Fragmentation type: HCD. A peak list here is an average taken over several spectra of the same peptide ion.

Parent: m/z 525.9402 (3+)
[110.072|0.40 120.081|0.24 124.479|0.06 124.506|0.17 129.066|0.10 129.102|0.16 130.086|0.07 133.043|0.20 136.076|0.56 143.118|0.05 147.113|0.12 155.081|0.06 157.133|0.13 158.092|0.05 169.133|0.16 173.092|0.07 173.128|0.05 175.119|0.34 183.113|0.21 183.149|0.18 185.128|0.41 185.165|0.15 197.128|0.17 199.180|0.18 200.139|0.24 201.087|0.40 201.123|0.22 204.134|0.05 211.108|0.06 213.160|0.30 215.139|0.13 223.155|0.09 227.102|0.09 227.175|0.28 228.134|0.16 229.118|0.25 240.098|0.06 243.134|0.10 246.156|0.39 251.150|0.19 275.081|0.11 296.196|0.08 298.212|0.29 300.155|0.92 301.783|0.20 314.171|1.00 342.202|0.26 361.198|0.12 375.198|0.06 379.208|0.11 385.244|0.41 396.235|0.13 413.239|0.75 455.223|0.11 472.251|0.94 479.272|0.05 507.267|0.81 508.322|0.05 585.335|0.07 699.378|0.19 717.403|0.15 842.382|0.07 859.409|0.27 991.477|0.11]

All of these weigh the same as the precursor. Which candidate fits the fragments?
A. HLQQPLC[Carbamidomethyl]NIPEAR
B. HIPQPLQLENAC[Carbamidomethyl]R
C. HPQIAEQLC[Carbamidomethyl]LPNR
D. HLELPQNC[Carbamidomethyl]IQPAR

Answer: A (HLQQPLC[Carbamidomethyl]NIPEAR). Matches among the b and y ions: 12 for A, 2 for B, 1 for C and 3 for D.

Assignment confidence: very high
Peak assignments:
110.07	immonium H
133.04	immonium C(cam)
158.09	y1-NH3
175.12	y1
223.16	a2
246.16	y2
251.15	b2
361.20	b3-H2O
375.20	y3
379.21	b3
455.22	y4-NH3
472.25	y4
479.27	a4
507.27	b4
585.34	y5
699.38	y6
717.40	b6
842.38	y7-NH3
859.41	y7
991.48	b8